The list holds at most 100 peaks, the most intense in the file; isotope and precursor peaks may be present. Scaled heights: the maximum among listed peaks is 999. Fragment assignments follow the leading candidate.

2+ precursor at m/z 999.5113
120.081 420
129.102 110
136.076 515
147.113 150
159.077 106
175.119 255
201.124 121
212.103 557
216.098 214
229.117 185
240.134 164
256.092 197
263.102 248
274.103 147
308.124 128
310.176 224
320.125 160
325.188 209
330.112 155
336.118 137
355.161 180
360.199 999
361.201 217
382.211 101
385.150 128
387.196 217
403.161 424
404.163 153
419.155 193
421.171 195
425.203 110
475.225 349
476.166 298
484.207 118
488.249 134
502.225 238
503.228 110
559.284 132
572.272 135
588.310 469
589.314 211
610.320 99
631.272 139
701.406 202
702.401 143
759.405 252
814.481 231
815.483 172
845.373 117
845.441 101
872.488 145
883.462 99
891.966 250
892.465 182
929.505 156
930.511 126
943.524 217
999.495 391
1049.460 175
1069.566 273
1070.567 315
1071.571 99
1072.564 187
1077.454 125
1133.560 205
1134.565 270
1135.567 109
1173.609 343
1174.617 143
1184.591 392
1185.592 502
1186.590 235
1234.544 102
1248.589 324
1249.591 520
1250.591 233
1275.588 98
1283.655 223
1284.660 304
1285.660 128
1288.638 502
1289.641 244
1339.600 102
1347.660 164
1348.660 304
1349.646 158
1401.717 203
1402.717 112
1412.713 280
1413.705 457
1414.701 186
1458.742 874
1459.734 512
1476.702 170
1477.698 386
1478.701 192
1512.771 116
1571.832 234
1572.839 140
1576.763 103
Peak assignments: 175.119 y1 +R, 387.196 y3 +PS(fo), 488.249 y4 +T, 559.284 y5 +A, 759.405 y7 +SL, 872.488 y8 +L, 943.524 y9 +A, 1072.564 y10 +E, 1173.609 y11 +T, 1288.638 y12 +D, 1401.717 y13 +L, 1458.742 y14 +G, 1571.832 y15 +L, 891.966 y17++ +PN, 216.098 b2 +TN, 883.462 y17-NH3++, 325.188 internal PNL, 382.211 internal PNLG, 610.320 internal PNLGLD, 892.465 y17++ 13C, 1174.617 y11 13C, 1289.641 y12 13C, 1402.717 y13 13C, 1459.734 y14 13C, 1572.839 y15 13C
Possible identities:
- TNPNLGLDTEALSLATPS(fo)R	85%
Modifications: formylation on S18; Formula: C84H140N24O32; Mass error: +0.7 ppm; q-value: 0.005; Precursor neutral mass: 1997.008 Da; Order not shown by the fragments: T1-N2, P3-N4, S13-L14, P17-S18

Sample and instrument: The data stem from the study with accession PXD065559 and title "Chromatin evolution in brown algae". The sample: organism: Undaria pinnatifida; medium: Provasoli enriched seawater; extract: acid-extracted histones, in-gel trypsin digest; method: Orbitrap Astral, data-dependent acquisition. The digest was prepared with trypsin. The method of fragmentation was HCD.